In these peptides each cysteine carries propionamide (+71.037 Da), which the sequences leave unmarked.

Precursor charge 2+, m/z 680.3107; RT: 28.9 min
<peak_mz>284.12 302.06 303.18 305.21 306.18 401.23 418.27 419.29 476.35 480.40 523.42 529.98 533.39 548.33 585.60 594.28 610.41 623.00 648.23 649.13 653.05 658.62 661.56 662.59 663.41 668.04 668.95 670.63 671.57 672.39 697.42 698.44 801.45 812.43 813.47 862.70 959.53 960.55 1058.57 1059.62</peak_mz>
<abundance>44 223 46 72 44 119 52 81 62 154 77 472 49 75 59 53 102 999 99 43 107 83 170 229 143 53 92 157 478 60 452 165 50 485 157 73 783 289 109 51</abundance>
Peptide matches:
1) DGEVFDSSGYKR 99%
Modifications: none
Elemental formula: C58H86N16O22
Calculated monoisotopic mass: 1358.6103 Da
Error: -2.5 ppm
Share of listed intensity explained: 74%
Cleavages seen: 8 of 11
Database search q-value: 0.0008
Precursor neutral mass: 1358.607 Da
Peak labels: 284.12 b3-H2O, 302.06 b3, 401.23 b4, 480.40 y8^2, 523.42 y4, 529.98 y9^2, 548.33 b5, 594.28 y10^2, 610.41 y5, 623.00 y11^2, 671.57 precursor-H2O^2, 697.42 y6, 698.44 y6+i, 812.43 y7, 813.47 y7+i, 959.53 y8, 960.55 y8+i, 1058.57 y9, 1059.62 y9+i

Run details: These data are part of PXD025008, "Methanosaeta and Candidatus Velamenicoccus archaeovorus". Digestion enzyme: trypsin. Peptides were fragmented with CID and the spectra were recorded on LTQ Orbitrap Velos. Low-resolution MS/MS; allow 0.5 m/z on fragment masses.